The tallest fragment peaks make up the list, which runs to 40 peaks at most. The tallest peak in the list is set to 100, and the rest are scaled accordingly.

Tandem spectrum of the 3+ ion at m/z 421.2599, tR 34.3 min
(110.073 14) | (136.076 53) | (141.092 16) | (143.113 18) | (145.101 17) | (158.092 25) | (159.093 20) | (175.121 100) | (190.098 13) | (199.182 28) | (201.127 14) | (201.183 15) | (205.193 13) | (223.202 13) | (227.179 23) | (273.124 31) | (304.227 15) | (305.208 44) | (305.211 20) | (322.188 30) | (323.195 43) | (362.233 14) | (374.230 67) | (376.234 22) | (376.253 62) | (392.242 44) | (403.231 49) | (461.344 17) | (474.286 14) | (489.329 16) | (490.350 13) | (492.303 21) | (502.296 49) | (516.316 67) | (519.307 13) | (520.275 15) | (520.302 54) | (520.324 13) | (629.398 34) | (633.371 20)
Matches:
1. [iTRAQ8plex]-SQLLILDR, confident, 99%
PTMs: an iTRAQ 8-plex tag on the N-terminus; Molecular formula: C49[13C]7H100N15[15N]O16; Calculated monoisotopic mass: 1260.7708 Da; Error: -10.3 ppm; Share of listed intensity explained: 42%; Backbone bonds with an ion: 6 of 7; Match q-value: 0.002; From protein: Syntaxin binding protein 1 (STXBP1, A0ABI8ALC4); Neutral mass: 1260.758 Da
Fragment matches:
  158.092 y1-NH3
  175.121 y1
  273.124 y2-NH3
  305.211 intact tag
  392.242 b1
  403.231 y3
  492.303 a2
  502.296 b2-H2O
  516.316 y4
  520.302 b2
  629.398 y5

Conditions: Biological source: Felis catus. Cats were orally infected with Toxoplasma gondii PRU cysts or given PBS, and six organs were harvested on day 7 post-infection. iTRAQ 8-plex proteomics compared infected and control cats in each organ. Conditions of this sample: time: 7 days post-infection. The digesting enzyme was trypsin. Source instrument: TripleTOF 5600.